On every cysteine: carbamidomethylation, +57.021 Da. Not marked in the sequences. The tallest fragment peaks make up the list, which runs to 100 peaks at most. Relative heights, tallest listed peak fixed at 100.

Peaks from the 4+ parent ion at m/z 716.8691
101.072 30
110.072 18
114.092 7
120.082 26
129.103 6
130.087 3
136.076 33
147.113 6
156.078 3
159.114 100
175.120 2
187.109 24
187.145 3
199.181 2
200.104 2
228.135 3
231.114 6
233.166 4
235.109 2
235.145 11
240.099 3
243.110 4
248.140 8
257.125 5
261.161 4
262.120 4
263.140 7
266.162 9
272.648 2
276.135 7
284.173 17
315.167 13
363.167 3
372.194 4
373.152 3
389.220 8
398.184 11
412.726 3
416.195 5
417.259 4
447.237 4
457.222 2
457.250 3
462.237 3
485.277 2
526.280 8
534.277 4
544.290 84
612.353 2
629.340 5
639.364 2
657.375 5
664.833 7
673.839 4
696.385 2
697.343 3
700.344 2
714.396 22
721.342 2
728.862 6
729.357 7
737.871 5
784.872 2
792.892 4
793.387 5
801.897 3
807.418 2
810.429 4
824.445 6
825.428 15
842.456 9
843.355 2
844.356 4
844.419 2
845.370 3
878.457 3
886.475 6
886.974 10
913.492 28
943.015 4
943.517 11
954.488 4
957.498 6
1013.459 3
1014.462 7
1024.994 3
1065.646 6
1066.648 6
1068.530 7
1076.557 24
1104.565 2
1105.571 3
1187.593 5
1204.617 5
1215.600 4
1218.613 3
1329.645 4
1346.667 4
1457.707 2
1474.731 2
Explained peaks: 147.113 y1+ +K; 284.173 y2+ +H; 447.237 y3+ +Y; 544.290 y4+ +P; 272.648 y4++; 657.375 y5+ +I; 714.396 y6+ +G; 842.456 y7+ +Q; 913.492 y8+ +A; 457.250 y8++; 1076.557 y9+ +Y; 1204.617 y10+ +Q; 1024.994 y17++; 187.109 b2+ +SV; 315.167 b3+ +Q; 462.237 b4+ +F; 129.103 y1-H2O+; 130.087 y1-NH3+; 266.162 y2-H2O+; 526.280 y4-H2O+; 825.428 y7-NH3+; 1187.593 y10-NH3+; 159.114 a2+; 200.104 internal AQ; 228.135 internal VQ; 233.166 internal FL-CO; 235.109 internal YA; 243.110 internal NQ; 248.140 internal QF-CO; 257.125 internal QQ; 261.161 internal FL; 262.120 internal FN; 276.135 internal QF; 363.167 internal QYA; 389.220 internal QFL; 398.184 internal PYH; 101.072 immonium Q; 110.072 immonium H; 120.082 immonium F; 136.076 immonium Y
Likeliest peptide: SVQFLIQHGFNFNQQYAQGIPYHK [secure, 99%]
Elemental formula: C134H190N36O35; Precursor error: +9.7 ppm; Share of listed intensity explained: 69%; From protein: Target of EGR1 protein 1 (TOE1, Q96GM8); Residues: 137-160; Taxon: Homo sapiens; Precursor neutral mass: 2863.447 Da

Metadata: Sample: Homo sapiens. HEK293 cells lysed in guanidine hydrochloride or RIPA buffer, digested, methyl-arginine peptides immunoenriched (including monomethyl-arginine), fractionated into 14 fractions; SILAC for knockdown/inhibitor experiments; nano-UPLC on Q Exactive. Sample details: strain: HEK293; material: cells; fraction: 13. Digestion of the proteins employed trypsin. Ion dissociation was performed by HCD.